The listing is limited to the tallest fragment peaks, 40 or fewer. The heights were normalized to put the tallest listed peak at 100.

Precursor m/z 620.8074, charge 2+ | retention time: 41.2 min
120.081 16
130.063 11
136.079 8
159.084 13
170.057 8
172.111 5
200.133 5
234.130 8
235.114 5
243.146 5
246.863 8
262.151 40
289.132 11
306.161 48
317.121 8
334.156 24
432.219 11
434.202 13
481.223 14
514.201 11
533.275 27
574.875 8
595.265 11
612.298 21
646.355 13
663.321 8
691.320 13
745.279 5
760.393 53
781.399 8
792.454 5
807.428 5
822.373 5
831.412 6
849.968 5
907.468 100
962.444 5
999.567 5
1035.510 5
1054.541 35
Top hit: WFFNIVGDSR
ID confidence: confident, 99%
Modifications: none
Chemical formula: C59H81N15O15
Theoretical neutral mass: 1239.6037 Da
Precursor error: -2.7 ppm
Explained intensity: 71%
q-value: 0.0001
Protein match: Acetyl-coenzyme A synthetase (CEY00_Acc04363, A0A2R6RVC3)
Position in protein: 280-289
Order taken from the database: G7-D8, S9-R10
Fragment annotation: {"120.081": "immonium F", "262.151": "y2", "306.161": "a2", "334.156": "b2", "434.202": "y4", "481.223": "b3", "533.275": "y5", "595.265": "b4", "612.298": "precursor-NH3²⁺", "646.355": "y6", "691.320": "b5-NH3", "760.393": "y7", "807.428": "b6", "907.468": "y8", "962.444": "b8-NH3", "1054.541": "y9"}

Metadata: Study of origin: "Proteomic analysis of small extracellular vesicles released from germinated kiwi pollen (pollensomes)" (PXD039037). Sample origin: Actinidia chinensis. Protein digestion was performed with trypsin. Mass spectrometer used: TripleTOF 6600.